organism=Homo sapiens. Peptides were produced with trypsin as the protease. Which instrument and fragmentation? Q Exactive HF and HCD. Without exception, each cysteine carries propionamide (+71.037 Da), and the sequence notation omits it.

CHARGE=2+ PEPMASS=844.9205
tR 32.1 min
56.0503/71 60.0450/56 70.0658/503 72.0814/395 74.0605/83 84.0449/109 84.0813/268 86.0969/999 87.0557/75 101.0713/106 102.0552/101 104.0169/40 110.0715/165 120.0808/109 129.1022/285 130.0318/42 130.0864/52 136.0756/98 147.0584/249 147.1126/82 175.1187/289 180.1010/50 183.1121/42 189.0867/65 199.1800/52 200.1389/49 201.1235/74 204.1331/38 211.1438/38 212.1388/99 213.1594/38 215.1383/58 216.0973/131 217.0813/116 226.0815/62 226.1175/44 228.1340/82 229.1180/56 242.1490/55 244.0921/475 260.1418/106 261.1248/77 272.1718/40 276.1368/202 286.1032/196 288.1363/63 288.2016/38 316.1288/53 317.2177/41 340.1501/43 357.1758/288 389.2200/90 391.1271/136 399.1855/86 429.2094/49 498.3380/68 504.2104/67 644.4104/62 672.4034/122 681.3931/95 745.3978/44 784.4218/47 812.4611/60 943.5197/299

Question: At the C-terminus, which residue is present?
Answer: Arginine (R)

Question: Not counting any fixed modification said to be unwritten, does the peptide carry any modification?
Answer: No, none to report.

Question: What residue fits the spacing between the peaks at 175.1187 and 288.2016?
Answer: Observed 113.0829, residue mass 113.0841, matched to leucine or isoleucine (L/I).

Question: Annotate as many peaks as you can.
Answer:
| m/z | ion |
|---|---|
| 175.1187 | y1 +R |
| 288.2016 | y2 +I |
| 498.3380 | y4 +PL |
| 672.4034 | y6 +SS |
| 217.0813 | b2 +SE |
| 391.1271 | b3 +C |
| 504.2104 | b4 +L |
| 60.0450 | a1 |
| 189.0867 | a2 |
| 70.0658 | immonium P |
| 84.0449 | immonium E-H2O |
| 86.0969 | immonium L/I |
| 87.0557 | immonium N |
| 102.0552 | immonium E |

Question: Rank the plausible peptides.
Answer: SECLNNIGDSSPLIR (prob. 0.99)

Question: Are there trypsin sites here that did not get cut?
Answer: No missed cleavages.

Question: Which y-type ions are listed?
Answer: y1, y2, y4 and y6.

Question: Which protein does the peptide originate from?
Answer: Transportin-1 (TNPO1, Q92973), residues 101 to 115.